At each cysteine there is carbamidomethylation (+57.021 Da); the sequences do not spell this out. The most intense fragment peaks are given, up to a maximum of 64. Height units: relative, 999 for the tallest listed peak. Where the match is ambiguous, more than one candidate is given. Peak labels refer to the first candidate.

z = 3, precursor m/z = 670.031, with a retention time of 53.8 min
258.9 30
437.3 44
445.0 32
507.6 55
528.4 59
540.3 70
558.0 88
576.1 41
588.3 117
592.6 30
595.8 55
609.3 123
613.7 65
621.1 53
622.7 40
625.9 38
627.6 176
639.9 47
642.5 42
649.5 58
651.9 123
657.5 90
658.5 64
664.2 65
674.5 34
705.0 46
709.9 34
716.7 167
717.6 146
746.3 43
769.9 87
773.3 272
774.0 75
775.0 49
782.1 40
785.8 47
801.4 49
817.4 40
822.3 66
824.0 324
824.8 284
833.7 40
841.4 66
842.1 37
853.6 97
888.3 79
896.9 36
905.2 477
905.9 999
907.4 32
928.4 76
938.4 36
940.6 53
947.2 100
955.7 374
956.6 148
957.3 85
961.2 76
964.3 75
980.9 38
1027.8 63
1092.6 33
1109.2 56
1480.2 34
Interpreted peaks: 528.4 (y4); 588.3 (y10++); 657.5 (y5); 664.2 (parent-H2O+++); 716.7 (y12++); 773.3 (y13++); 824.0 (y14++); 853.6 (b15++); 905.9 (y15++); 928.4 (y8); 947.2 (y16-H2O++); 955.7 (y16++); 1027.8 (y9)
Leading candidate: PTYTIEEFVASLEKPRK (99%)
Modified residues: none
Molecular formula: C92H146N22O28
Bonds covered: 11 of 16
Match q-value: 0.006
Protein match: 6-phosphogluconate dehydrogenase, decarboxylating (C8U37_10721, A0A2T5ILF1)
Location: 53-69
Observed mass: 2007.071 Da
Cleavage: one end was not made by the enzyme
Residues whose order the peaks leave open: A10-L12, K14-P15, R16-K17

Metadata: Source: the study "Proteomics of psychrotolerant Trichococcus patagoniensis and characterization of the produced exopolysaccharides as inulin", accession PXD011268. Organism of origin: Trichococcus patagoniensis. Sample details: strain: DSM 18806T; material: cells; treatment: growth at 30 °C; extract: French press lysate, in-gel tryptic digest; fraction: gel slice b. The digesting enzyme was trypsin. Note that the data were acquired on LTQ Orbitrap with CID fragmentation. MS2 resolution: low (0.5 m/z tolerance).